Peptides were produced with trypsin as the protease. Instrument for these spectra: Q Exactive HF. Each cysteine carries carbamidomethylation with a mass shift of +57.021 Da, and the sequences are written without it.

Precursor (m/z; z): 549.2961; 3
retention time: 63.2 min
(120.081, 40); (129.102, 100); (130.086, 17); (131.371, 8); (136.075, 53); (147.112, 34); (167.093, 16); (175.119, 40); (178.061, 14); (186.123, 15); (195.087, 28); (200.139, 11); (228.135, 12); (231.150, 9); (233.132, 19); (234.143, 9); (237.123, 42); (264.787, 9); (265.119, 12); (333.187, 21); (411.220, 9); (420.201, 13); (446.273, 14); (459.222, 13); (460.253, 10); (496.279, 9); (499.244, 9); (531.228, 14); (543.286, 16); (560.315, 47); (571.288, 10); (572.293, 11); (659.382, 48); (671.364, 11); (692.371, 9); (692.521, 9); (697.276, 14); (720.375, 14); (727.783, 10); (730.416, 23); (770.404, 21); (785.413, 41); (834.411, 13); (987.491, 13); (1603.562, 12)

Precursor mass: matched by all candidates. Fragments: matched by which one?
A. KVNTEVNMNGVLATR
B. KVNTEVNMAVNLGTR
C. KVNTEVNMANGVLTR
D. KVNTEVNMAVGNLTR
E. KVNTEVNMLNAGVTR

B, namely KVNTEVNMAVNLGTR. Totals of matched b and y ions: 5 for A, 10 for B, 7 for C, 8 for D and 5 for E.

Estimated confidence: 99%
Fragment ions: 175.12 -> y1 +R; 333.19 -> y3 +GT; 446.27 -> y4 +L; 560.32 -> y5 +N; 659.38 -> y6 +V; 730.42 -> y7 +A; 572.29 -> b5; 671.36 -> b6 +V; 785.41 -> b7 +N; 987.49 -> b9 +MA; 543.29 -> parent-H2O^3